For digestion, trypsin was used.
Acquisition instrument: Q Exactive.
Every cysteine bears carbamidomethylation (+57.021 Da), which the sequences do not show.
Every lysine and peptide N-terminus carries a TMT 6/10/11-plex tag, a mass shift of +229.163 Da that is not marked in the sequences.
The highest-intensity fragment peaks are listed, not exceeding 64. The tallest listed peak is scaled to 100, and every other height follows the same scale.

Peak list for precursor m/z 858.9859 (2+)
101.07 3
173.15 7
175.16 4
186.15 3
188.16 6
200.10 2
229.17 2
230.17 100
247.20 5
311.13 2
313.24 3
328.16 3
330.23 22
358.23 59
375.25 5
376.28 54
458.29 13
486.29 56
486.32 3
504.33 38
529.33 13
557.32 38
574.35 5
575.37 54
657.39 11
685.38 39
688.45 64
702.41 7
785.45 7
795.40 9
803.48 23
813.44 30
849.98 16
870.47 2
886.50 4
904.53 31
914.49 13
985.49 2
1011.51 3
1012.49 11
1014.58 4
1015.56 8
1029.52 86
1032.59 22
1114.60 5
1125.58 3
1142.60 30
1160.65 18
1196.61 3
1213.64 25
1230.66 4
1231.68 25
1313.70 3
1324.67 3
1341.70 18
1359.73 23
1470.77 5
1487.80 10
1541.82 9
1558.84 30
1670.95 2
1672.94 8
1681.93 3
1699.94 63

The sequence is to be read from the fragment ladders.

The 2+ precursor ion, m/z 858.9859, has neutral mass 1715.957 Da.

The y ladder begins at 19.018 (water plus a proton) and is read from the C-terminus:
y1 376.28: +357.26 = K(+229.16)
y2 504.33: +128.05 = Q
y3 575.37: +71.04 = A
y4 688.45: +113.08 = L/I
y5 803.48: +115.03 = D
y6 904.53: +101.05 = T
y7 1032.59: +128.06 = Q
y8 1160.65: +128.06 = Q
y9 1231.68: +71.03 = A
y10 1359.73: +128.05 = Q
Whole peptide (MH+) minus the last y ion: 357.23 = Q with the terminal +229.16

b ladder as read from the N-terminus, with a proton (1.007) as the base:
b1 358.23: +357.22 = Q with the terminal +229.16
b2 486.29: +128.06 = Q
b3 557.32: +71.03 = A
b4 685.38: +128.06 = Q
b5 813.44: +128.06 = Q
b6 914.49: +101.05 = T
b7 1029.52: +115.03 = D
b8 1142.60: +113.08 = L/I
b9 1213.64: +71.04 = A
b10 1341.70: +128.06 = Q
From: last b ion; to: whole peptide (MH+ - H2O); difference: 357.25 = K(+229.16)

Assigned peptide QQAQQTDIAQK, theoretical mass 1715.957 Da. The steps do not tell L from I, so the letters chosen there are not shown by the ladders.

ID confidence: 0.99
Peak identities:
101.07 → Q immonium
200.10 → internal QA
230.17 → tag ion
328.16 → internal QAQ
330.23 → a1
358.23 → b1
376.28 → y1
458.29 → a2
486.29 → b2
504.33 → y2
529.33 → a3
557.32 → b3
575.37 → y3
657.39 → a4
685.38 → b4
688.45 → y4
785.45 → a5
803.48 → y5
813.44 → b5
849.98 → precursor-H2O++
886.50 → a6
904.53 → y6
914.49 → b6
1011.51 → b7-H2O
1012.49 → b7-NH3
1014.58 → y7-H2O
1015.56 → y7-NH3
1029.52 → b7
1032.59 → y7
1114.60 → a8
1125.58 → b8-NH3
1142.60 → b8
1160.65 → y8
1196.61 → b9-NH3
1213.64 → b9
1231.68 → y9
1313.70 → a10
1324.67 → b10-NH3
1341.70 → b10
1359.73 → y10